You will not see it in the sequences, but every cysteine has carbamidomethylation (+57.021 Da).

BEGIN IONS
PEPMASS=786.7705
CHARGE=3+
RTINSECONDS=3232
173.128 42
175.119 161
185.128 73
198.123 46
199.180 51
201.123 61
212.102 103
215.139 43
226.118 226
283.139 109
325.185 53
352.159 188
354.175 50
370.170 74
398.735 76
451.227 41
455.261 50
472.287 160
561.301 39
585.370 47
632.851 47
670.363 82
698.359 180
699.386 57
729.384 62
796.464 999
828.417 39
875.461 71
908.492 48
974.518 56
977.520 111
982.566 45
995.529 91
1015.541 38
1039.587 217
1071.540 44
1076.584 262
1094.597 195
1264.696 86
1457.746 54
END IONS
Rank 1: IAYAAAHPLSVPQGSVPNLPSIR [0.99]
Modifications: none
Calculated mass: 2357.2856 Da
Bonds covered: 12 of 22
Protein match: Methyltransferase type 11 domain-containing protein (PTTT1_LOCUS30954, A0A8J9S821)
Position in protein: 67-89
Order taken from the database: I1-A2, Y3-A6, P8-L9, P12-Q13, S15-V16, P17-N18, P20-I22
Explained peaks: 175.12 [y1 +R]; 472.29 [y4 +PSI]; 585.37 [y5 +L]; 796.46 [y7 +PN]; 398.74 [y7^2]; 982.57 [y9 +SV]; 1039.59 [y10 +G]; 1264.70 [y12 +PQ]; 632.85 [y12^2]; 185.13 [b2 +IA]; 561.30 [b6]; 698.36 [b7 +H]; 908.49 [b9 +PL]; 995.53 [b10 +S]; 1094.60 [b11 +V]; 455.26 [y4-NH3]; 977.52 [b10-H2O]; 1076.58 [b11-H2O]; 670.36 [a7]; 173.13 [int LS-CO]; 198.12 [int PQ-CO]; 201.12 [int LS]; 212.10 [int PN]; 226.12 [int PQ]; 283.14 [int PQG]; 325.19 [int VPQ]; 370.17 [int PQGS]

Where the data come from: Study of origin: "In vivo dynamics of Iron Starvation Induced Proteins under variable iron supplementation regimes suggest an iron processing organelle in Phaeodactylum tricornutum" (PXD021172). The material is from Phaeodactylum tricornutum. Sample conditions: material: cells. Digest: trypsin. Spectra from Q Exactive Plus.